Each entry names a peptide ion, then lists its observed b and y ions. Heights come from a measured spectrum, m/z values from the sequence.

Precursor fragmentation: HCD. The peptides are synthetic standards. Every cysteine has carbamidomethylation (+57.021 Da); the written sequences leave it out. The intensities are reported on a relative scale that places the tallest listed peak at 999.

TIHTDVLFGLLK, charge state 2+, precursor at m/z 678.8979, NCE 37
147.113	999	y1
215.139	73	b2
260.197	866	y2
352.198	823	b3
373.281	176	y3
395.265	15	y7²⁺
430.302	558	y4
568.273	367	b5
571.832	352	y10²⁺
577.371	441	y5
667.341	367	b6
690.455	235	y6
780.425	220	b7
789.523	191	y7
904.550	294	y8
927.493	44	b8
984.515	235	b9
1005.598	529	y9
1097.599	44	b10
1142.657	147	y10

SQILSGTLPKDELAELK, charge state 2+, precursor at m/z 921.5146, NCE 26
147.113	182	y1
216.098	999	b2
260.197	454	y2
329.182	999	b3
389.239	91	y3
442.266	272	b4
460.277	91	y4
529.298	91	b5
687.367	182	b7
700.885	182	y13²⁺
702.403	91	y6
757.427	363	y14²⁺
791.920	91	b15²⁺
800.451	91	b8
813.969	363	y15²⁺
1042.578	999	y9
1155.662	272	y10
1256.710	91	y11
1313.731	363	y12
1400.763	636	y13
1513.847	272	y14
1582.832	182	b15

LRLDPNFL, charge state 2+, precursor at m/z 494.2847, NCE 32
132.102	170	y1
270.192	70	b2
279.170	130	y2
298.182	20	b5²⁺
355.203	30	b6²⁺
383.277	20	b3
428.737	50	b7²⁺
498.303	759	b4
595.356	120	b5
709.399	999	b6
856.468	140	b7

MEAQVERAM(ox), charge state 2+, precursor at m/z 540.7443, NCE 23
166.053	226	y1
237.090	94	y2
261.090	792	b2
332.127	264	b3
375.184	57	y6²⁺
393.191	170	y3
410.703	264	y7²⁺
458.221	38	b8²⁺
460.186	226	b4
475.224	75	y8²⁺
522.234	603	y4
559.254	189	b5
621.302	584	y5
688.297	57	b6
749.361	339	y6
820.398	999	y7
844.398	94	b7
915.435	189	b8
949.441	132	y8

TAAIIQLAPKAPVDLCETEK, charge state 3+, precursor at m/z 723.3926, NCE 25
147.113	20	y1
173.092	709	b2
244.129	779	b3
357.213	480	b4
377.203	30	y3
470.297	140	b5
506.246	20	y4
539.835	30	b11²⁺
545.758	130	y9²⁺
581.276	30	y10²⁺
598.356	80	b6
645.324	40	y11²⁺
666.276	40	y5
693.850	410	y12²⁺
711.440	80	b7
729.369	430	y13²⁺
779.360	80	y6
782.477	70	b8
785.911	310	y14²⁺
849.940	470	y15²⁺
894.387	90	y7
906.482	999	y16²⁺
963.024	380	y17²⁺
993.456	30	y8
998.543	939	y18²⁺
1034.061	60	y19²⁺
1078.662	50	b11
1090.509	150	y9
1161.546	50	y10
1386.693	80	y12
1457.730	20	y13

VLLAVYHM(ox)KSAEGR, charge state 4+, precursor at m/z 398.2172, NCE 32
175.119	139	y1
213.160	347	b2
232.140	624	y2
311.152	28	y8³⁺
324.177	14	y6²⁺
326.244	14	b3
361.183	166	y3
365.506	55	y9³⁺
397.281	14	b4
397.695	125	y7²⁺
398.529	97	y10³⁺
422.208	69	y11³⁺
432.220	278	y4
459.903	42	y12³⁺
466.224	902	y8²⁺
519.252	749	y5
547.756	902	y9²⁺
597.290	569	y10²⁺
632.809	999	y11²⁺
647.347	736	y6
689.351	166	y12²⁺
794.383	402	y7
931.441	139	y8
1094.505	69	y9